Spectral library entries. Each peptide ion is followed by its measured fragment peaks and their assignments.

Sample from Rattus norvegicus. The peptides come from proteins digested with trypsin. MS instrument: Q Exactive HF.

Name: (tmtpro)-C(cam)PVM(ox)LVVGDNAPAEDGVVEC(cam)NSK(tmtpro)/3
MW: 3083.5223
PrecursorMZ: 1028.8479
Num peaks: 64
138.05 52
141.10 57 internal AP-CO
169.10 90 internal AP
204.09 32
230.17 43
272.12 35 internal VGD
287.10 34 internal GDN
298.14 144 internal PAE
305.21 51 whole tag
344.16 39 internal PVM(ox)
358.14 86 internal GDNA
386.17 34 internal VGDN
413.17 166 internal PAED
451.32 188 y1
457.20 121
457.25 31 internal PVM(ox)L
465.24 350 b1
470.19 125 internal PAEDG
523.25 46
538.35 198 y2
541.26 145
556.27 31
556.32 35 internal PVM(ox)LV
569.26 111 internal PAEDGV
633.37 149 a3
652.39 196 y3
661.37 460 b3
668.32 52
744.40 99 b4-CH4SO
795.40 51 y4-NH3
808.40 999 b4
812.43 413 y4
857.49 114 b5-CH4SO
893.49 66 a5
921.49 628 b5
923.45 130 y5-H2O
941.47 602 y5
956.56 173 b6-CH4SO
992.56 84 a6
1012.51 34
1020.55 732 b6
1023.51 40 y6-NH3
1040.54 617 y6
1055.62 122 b7-CH4SO
1119.62 439 b7
1139.60 57 y7
1176.64 61 b8
1196.63 218 y8
1227.67 48 b9-CH4SO
1291.67 77 b9
1311.65 129 y9
1341.72 54 b10-CH4SO
1405.71 170 b10
1412.75 227 b11-CH4SO
1422.68 37 y10-H2O
1440.70 59 y10
1448.77 40
1458.73 49 b11-H2O
1465.75 63
1476.75 699 b11
1511.73 39 y11
1590.77 159 y12-H2O
1608.79 548 y12
1679.82 43 y13
Confidence in the match: 99%

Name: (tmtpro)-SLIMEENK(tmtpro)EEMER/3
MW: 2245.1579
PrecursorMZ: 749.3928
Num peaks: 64
110.07 30
175.12 91 y1
230.17 68
232.18 16
233.18 26
305.21 45 whole tag
323.22 41
388.29 19
392.25 47 b1
435.20 41 y3
451.32 48
505.33 59 b2
564.24 43 y4
618.41 83 b3
693.29 24 y5
721.37 42
740.45 19
878.50 36 b5
1006.55 13
1008.00 14
1083.52 15
1125.59 20 y6
1213.55 25
1222.61 13 y7-NH3
1239.63 86 y7
1251.70 20
1323.76 12
1336.76 31
1341.60 13
1341.78 65
1368.67 56 y8
1433.79 19
1472.64 33
1497.72 35 y9
1497.90 195
1553.88 25 b8
1585.72 19
1628.76 96 y10
1682.93 27 b9
1741.84 60 y11
1785.85 19
1811.97 38 b10
1853.87 18
1854.92 33 y12
1860.88 32
1907.87 37
1914.90 29
1917.91 37
1924.89 135
1935.93 270
1941.96 51
1954.89 22
1959.91 18
1963.93 24
2017.00 60
2027.99 17
2068.01 73
2072.03 156
2086.03 518
2090.04 999
2114.03 19
2117.04 79
2228.15 33
2246.16 869 prec
Confidence in the match: 99%

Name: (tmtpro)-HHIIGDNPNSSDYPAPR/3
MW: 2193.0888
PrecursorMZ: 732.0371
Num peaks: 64
110.07 476 immonium H
159.08 74
166.05 113
175.12 30 y1
212.10 54 internal NP
223.07 65
223.16 40 internal HI-CO
230.17 27
251.15 26 internal HI
255.15 73 y2-NH3
272.17 50 y2
296.16 27
305.21 35 whole tag
310.11 29
323.22 120
414.28 76 a1
423.23 32 y4-NH3
440.26 173 y4
442.27 568 b1
501.19 26 internal PNSSD
535.34 36
541.26 46
551.34 246 a2
579.33 999 b2
603.32 490 y5
605.26 43
664.42 230 a3
692.42 376 b3
718.35 64 y6
777.50 35 a4
805.38 99 y7
805.50 127 b4
862.52 32 b5
892.41 186 y8
977.55 152 b6
989.43 49 y9-NH3
1006.46 147 y9
1017.42 32
1063.60 35 a7
1074.57 44 b7-NH3
1086.49 55 y10-NH3
1091.59 198 b7
1103.51 428 y10
1188.65 33 b8
1200.53 36 y11-NH3
1217.55 155 y11
1332.58 47 y12
1372.58 63 y13-NH3
1389.60 221 y13
1485.66 69 y14-NH3
1502.69 176 y14
1513.66 41
1615.77 31 y15
1995.11 77
2038.99 47
2764.46 28
2792.46 36
2795.47 25
2796.47 56
2863.53 84
2868.55 32
2896.55 25
2952.59 61
3023.66 44
Confidence in the match: 99%